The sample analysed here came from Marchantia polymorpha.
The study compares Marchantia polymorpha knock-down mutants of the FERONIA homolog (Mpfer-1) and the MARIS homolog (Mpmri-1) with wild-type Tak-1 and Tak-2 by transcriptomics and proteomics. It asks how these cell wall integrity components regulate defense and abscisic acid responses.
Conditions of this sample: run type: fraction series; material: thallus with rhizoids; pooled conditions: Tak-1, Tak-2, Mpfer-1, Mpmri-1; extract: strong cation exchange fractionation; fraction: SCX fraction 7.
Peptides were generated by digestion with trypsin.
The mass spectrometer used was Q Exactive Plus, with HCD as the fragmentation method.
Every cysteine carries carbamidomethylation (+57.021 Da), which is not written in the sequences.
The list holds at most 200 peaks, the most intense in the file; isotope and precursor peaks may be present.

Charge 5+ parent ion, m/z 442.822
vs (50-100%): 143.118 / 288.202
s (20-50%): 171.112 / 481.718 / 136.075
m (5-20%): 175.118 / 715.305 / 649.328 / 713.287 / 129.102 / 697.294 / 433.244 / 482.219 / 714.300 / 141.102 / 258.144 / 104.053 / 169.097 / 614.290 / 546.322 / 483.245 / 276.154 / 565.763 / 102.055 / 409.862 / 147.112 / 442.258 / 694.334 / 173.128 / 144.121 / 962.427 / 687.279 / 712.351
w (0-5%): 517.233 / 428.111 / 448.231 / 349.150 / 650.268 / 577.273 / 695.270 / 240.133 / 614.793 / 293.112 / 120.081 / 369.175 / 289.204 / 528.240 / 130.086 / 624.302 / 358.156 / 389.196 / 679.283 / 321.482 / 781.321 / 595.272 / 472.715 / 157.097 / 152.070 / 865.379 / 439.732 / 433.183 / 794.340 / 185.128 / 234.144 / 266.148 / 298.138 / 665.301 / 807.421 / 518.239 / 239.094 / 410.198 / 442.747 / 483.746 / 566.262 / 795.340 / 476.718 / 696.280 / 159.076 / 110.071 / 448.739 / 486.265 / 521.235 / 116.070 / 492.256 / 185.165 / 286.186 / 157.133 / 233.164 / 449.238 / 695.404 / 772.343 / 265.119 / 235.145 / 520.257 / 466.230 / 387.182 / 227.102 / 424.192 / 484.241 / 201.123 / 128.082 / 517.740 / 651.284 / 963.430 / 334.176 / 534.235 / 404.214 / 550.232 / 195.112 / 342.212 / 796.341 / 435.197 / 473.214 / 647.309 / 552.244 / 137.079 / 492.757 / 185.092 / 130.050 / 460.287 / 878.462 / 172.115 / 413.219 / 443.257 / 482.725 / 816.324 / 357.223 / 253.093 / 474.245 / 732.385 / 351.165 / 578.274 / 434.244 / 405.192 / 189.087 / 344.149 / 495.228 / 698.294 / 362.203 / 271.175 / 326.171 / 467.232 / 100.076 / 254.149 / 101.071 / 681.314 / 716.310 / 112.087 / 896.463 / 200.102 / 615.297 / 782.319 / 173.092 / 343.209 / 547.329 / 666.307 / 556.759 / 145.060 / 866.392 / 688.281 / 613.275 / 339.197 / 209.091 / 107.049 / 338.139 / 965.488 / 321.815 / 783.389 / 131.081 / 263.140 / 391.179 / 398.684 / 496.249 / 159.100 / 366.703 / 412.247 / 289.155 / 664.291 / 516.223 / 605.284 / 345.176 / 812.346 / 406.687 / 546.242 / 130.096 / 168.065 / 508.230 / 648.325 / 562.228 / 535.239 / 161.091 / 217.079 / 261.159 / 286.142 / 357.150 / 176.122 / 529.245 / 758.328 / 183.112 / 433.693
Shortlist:
  EKEPEVIASPPAPAEHHDEK [99%]
Mods: none
Formula: C96H148N26O34
Monoisotopic mass: 2209.0651 Da
Intensity explained: 28%
Bonds covered: 18 of 19
Source protein: Uncharacterized protein (MARPO_0081s0068, A0A2R6WKH0)
Residues: 6624-6643
Organism: Marchantia polymorpha
Peak labels: y1 (147.11), y2 (276.15), y3 (391.18), y4 (528.24), y5 (665.30), y6 (794.34), y7 (865.38), y8 (962.43), y8^2+ (481.72), y8^3+ (321.48), y9^2+ (517.23), y10^2+ (565.76), y11^2+ (614.29), y11^3+ (409.86), b2 (258.14), b3 (387.18), b4 (484.24), b5 (613.28), b6 (712.35), b7^2+ (413.22), b8 (896.46), b8^2+ (448.74), b9^2+ (492.26), y1-H2O (129.10), y1-NH3 (130.09), y7-H2O^2+ (424.19), y8-H2O^2+ (472.72), y9-H2O^2+ (508.23), y10-H2O^2+ (556.76), y11-H2O^2+ (605.28), b2-H2O (240.13), b3-H2O (369.18), b3-H2O^2+ (185.09), b4-H2O (466.23), b5-H2O (595.27), b5-H2O^2+ (298.14), b7-H2O (807.42), b7-H2O^2+ (404.21), b8-H2O (878.46), b8-H2O^2+ (439.73), b9-H2O (965.49), b9-H2O^2+ (483.25), a1 (102.06), internal PPA (266.15), internal PEV (326.17), internal PAEH (435.20), internal PAEHHD (687.28), imm H (110.07), y8^3+ isotope (321.82), y11^3+ isotope (410.20), b8^2+ isotope (449.24), y8-H2O^2+ isotope (473.21), y8^2+ isotope (482.22), y8^2+ 2nd isotope (482.73), b9-H2O^2+ isotope (483.75), b9^2+ isotope (492.76), y4 isotope (529.25), y10^2+ isotope (566.26), y11^2+ isotope (614.79), y11^2+ 2nd isotope (615.30), y5 isotope (666.31), internal PAEHHD isotope (688.28), y6 isotope (795.34), y6 2nd isotope (796.34), y8 isotope (963.43)